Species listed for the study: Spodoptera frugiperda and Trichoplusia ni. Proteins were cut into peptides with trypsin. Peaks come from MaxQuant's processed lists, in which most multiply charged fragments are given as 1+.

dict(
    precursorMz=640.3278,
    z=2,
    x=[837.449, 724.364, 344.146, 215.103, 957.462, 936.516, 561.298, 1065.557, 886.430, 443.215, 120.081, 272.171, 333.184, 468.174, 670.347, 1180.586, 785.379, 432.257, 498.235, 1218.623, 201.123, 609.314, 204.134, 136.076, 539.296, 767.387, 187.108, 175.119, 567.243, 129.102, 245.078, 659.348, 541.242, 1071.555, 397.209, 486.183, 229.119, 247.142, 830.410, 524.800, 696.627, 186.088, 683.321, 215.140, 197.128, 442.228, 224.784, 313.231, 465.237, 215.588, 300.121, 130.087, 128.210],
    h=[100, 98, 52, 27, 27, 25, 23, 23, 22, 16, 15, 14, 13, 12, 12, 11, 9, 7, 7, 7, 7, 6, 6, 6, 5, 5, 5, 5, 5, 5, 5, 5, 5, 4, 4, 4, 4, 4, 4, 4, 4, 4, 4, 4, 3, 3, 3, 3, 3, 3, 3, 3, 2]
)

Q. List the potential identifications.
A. VDEVIYEVTGR
Match confidence: near certain, 99%

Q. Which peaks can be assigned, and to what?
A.
136.076,imm Y
175.119,y1
187.108,a2
201.123,VT internal
215.103,b2
229.119,EV internal
245.078,DE internal
344.146,b3
432.257,y4
443.215,b4
561.298,y5
724.364,y6
837.449,y7
936.516,y8
1065.557,y9
1180.586,y10

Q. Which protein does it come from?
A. Translationally-controlled tumor protein homolog (LOC113493123, A0A7E5VEQ7, Trichoplusia ni), residues 23 to 33 (shared; other genes: 1).

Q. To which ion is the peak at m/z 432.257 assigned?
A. The ion y4 accounts for m/z 432.257: the last 4 residues (VTGR), charge 1+.

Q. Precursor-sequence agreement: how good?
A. The theoretical value, m/z 640.3301, yields a relative error of -3.5 ppm.